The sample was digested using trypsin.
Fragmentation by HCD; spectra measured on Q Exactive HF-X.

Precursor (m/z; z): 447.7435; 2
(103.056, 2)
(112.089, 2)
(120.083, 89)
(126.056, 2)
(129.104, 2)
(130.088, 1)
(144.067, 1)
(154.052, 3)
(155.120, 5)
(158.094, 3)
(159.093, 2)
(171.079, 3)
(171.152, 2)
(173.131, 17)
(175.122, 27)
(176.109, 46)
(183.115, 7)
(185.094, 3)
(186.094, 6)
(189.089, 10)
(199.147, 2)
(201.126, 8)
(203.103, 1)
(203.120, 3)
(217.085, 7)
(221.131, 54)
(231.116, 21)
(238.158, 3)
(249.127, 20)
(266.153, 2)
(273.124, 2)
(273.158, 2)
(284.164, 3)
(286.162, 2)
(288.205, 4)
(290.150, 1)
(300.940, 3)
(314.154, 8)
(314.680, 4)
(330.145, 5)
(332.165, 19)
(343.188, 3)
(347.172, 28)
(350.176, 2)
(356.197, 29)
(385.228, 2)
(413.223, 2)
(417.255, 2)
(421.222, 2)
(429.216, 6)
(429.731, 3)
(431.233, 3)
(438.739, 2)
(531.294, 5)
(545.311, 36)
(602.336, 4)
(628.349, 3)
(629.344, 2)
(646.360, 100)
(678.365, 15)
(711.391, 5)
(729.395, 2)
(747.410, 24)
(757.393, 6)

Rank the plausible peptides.
FTTVVGDR
P(correct): 0.99

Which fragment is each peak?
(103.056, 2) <?>
(112.089, 2) <Imm-R-NH3>
(120.083, 89) <Imm-F>
(126.056, 2) <?>
(129.104, 2) <?>
(130.088, 1) <?>
(144.067, 1) <?>
(154.052, 3) <?>
(155.120, 5) <?>
(158.094, 3) <y1-NH3>
(159.093, 2) <?>
(171.079, 3) <?>
(171.152, 2) <int(VV-CO)>
(173.131, 17) <int(TV-CO)>
(175.122, 27) <y1>
(176.109, 46) <?>
(183.115, 7) <int(TV-H2O)>
(185.094, 3) <?>
(186.094, 6) <?>
(189.089, 10) <?>
(199.147, 2) <int(VV)>
(201.126, 8) <int(TV)>
(203.103, 1) <?>
(203.120, 3) <?>
(217.085, 7) <?>
(221.131, 54) <a2>
(231.116, 21) <b2-H2O>
(238.158, 3) <?>
(249.127, 20) <b2>
(266.153, 2) <?>
(273.124, 2) <y2-NH3>
(273.158, 2) <y5^2>
(284.164, 3) <?>
(286.162, 2) <?>
(288.205, 4) <?>
(290.150, 1) <y2>
(300.940, 3) <?>
(314.154, 8) <?>
(314.680, 4) <y6-H2O^2>
(330.145, 5) <y3-NH3>
(332.165, 19) <b3-H2O>
(343.188, 3) <?>
(347.172, 28) <y3>
(350.176, 2) <b3>
(356.197, 29) <?>
(385.228, 2) <?>
(413.223, 2) <?>
(417.255, 2) <?>
(421.222, 2) <?>
(429.216, 6) <y4-NH3>
(429.731, 3) <?>
(431.233, 3) <b4-H2O>
(438.739, 2) <precursor-H2O^2>
(531.294, 5) <?>
(545.311, 36) <y5>
(602.336, 4) <?>
(628.349, 3) <y6-H2O>
(629.344, 2) <?>
(646.360, 100) <y6>
(678.365, 15) <?>
(711.391, 5) <?>
(729.395, 2) <y7-H2O>
(747.410, 24) <y7>
(757.393, 6) <?>